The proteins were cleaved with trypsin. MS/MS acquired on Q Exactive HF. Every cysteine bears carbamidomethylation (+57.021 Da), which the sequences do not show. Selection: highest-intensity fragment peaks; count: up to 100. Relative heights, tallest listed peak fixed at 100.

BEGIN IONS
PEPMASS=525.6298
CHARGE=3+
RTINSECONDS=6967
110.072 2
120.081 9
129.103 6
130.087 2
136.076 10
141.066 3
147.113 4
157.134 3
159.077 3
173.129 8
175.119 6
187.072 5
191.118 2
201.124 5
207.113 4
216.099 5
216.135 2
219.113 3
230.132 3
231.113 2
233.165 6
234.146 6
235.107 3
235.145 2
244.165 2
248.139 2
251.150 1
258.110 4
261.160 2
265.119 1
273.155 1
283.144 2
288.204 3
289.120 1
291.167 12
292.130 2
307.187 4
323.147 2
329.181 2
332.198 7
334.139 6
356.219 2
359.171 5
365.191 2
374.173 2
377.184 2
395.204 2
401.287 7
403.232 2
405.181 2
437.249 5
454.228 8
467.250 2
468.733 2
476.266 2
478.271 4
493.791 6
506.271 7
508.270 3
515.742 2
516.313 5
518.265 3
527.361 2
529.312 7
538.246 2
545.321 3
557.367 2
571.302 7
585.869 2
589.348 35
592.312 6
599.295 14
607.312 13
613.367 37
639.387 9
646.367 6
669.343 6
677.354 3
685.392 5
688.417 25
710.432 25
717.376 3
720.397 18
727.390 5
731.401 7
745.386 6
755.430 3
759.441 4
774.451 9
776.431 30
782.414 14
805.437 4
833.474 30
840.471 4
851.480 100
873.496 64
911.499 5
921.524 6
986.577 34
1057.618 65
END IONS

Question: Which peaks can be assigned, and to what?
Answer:
ion	m/z
y1	147.113
y5	639.387
y6	710.432
y7	873.496
y7^2	437.249
y8	986.577
y8^2	493.791
y9	1057.618
y9^2	529.312
b2	187.072
b3	258.110
b4	405.181
b5	518.265
y1-H2O	129.103
y1-NH3	130.087
a2	159.077
a4	377.184
internal-ANH	323.147
internal-AFI	332.198
internal-DAF	334.139
internal-NHL	365.191
internal-AFIA	403.232
H immonium	110.072
F immonium	120.081
Y immonium	136.076

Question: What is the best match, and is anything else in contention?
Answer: ADAFIALYANHLKK (99%)

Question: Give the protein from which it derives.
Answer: Ribosomal protein RPS19 (TGVEG_212290, A0A125YMR9, Toxoplasma gondii), residues 177 to 190 (shared; other genes: 1).

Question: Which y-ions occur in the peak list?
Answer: y1, y5, y6, y7, y8 and y9.

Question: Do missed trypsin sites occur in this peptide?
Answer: 1, located after K13.

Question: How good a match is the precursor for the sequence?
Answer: Computed m/z 525.6278, giving +3.7 ppm error.